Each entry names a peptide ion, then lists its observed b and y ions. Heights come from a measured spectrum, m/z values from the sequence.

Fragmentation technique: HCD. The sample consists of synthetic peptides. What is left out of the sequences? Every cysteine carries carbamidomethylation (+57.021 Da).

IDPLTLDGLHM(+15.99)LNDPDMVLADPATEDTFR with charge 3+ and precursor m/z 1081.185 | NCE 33
175.119 (int. 5) y1
229.118 (int. 4) b2
322.187 (int. 1) y2
326.171 (int. 8) b3
423.235 (int. 11) y3
439.255 (int. 2) b4
468.725 (int. 7) y8 2+
526.238 (int. 1) y9 2+
538.262 (int. 5) y4
540.303 (int. 9) b5
653.387 (int. 2) b6
667.305 (int. 4) y5
725.374 (int. 1) b13 2+
733.353 (int. 2) y13 2+
768.352 (int. 6) y6
782.887 (int. 2) b14 2+
825.435 (int. 1) b8
839.389 (int. 7) y7
839.393 (int. 7) y15 2+
888.927 (int. 9) b16 2+
936.442 (int. 100) y8
954.448 (int. 2) b17 2+
1051.469 (int. 22) y9
1075.578 (int. 2) b10
1122.506 (int. 27) y10
1222.614 (int. 2) b11
1235.590 (int. 26) y11
1237.570 (int. 5) y22 2+
1237.601 (int. 5) b23 2+
1334.659 (int. 6) y12
1449.741 (int. 2) b13
1465.699 (int. 3) y13
1564.768 (int. 5) b14
1677.779 (int. 3) y15

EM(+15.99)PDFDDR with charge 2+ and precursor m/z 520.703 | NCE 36
175.119 (int. 35) y1
277.085 (int. 8) b2
290.146 (int. 67) y2
382.664 (int. 15) y6 2+
405.173 (int. 8) y3
456.182 (int. 1) y7 2+
552.241 (int. 50) y4
667.268 (int. 28) y5
764.321 (int. 100) y6

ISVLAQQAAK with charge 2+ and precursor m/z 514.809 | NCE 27
147.113 (int. 57) y1
201.123 (int. 68) b2
218.150 (int. 11) y2
300.192 (int. 28) b3
413.276 (int. 10) b4
414.751 (int. 19) y8 2+
545.304 (int. 16) y5
616.341 (int. 85) y6
729.425 (int. 100) y7
828.494 (int. 49) y8
915.526 (int. 59) y9